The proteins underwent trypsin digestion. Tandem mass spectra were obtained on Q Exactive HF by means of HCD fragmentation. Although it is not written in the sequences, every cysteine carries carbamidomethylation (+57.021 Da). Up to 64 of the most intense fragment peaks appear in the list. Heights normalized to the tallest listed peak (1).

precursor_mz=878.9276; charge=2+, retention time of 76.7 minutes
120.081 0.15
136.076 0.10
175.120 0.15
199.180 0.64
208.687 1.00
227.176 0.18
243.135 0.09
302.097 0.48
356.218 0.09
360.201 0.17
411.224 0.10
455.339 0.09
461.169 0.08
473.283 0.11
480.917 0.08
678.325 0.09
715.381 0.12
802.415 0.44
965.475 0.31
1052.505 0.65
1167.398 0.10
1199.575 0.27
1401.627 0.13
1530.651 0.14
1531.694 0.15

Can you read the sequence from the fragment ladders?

For precursor m/z 878.9276 and charge 2+: neutral mass 1755.841 Da.

The y ions, taken from the C-terminus, build up from water plus a proton (19.018):
y1 175.120: +156.102 = R
y3 360.201: +185.081 = a gap, perhaps A + N, or G + Q
y4 473.283: +113.082 = L/I
y6 715.381: +242.098 = a gap, perhaps N + Q
y7 802.415: +87.034 = S
y8 965.475: +163.060 = Y
y9 1052.505: +87.030 = S
y10 1199.575: +147.070 = F
y12 1401.627: +202.052 = a gap, perhaps D + S
Last y -> MH+ (whole peptide): 355.22 = residues left unassigned

The b ladder begins at 1.007 (a proton) and is read from the N-terminus:
b2 227.176: +226.169 = maybe L/I + L/I
b3 356.218: +129.042 = E

Reading, N- to C-terminus: [gap 226.169]E[gap 202.052]FSYS[gap 242.098]L[gap 185.081]R (unresolved stretches are given as masses). I and L are not distinguished.

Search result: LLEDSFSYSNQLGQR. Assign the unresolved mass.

226.169 Da is LL, whose residues add up to 226.168.
202.052 Da is DS, whose residues add up to 202.059.
242.098 Da is NQ, whose residues add up to 242.102.
185.081 Da is GQ, whose residues add up to 185.080.
Whole peptide: calculated 1755.843 Da, measured 1755.841.

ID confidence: 99%
Interpreted peaks: {"175.120": "y1", "360.201": "y3", "473.283": "y4", "715.381": "y6", "802.415": "y7", "965.475": "y8", "1052.505": "y9", "1199.575": "y10", "1401.627": "y12", "227.176": "b2", "356.218": "b3", "199.180": "a2", "243.135": "internal LE", "120.081": "imm(F)", "136.076": "imm(Y)"}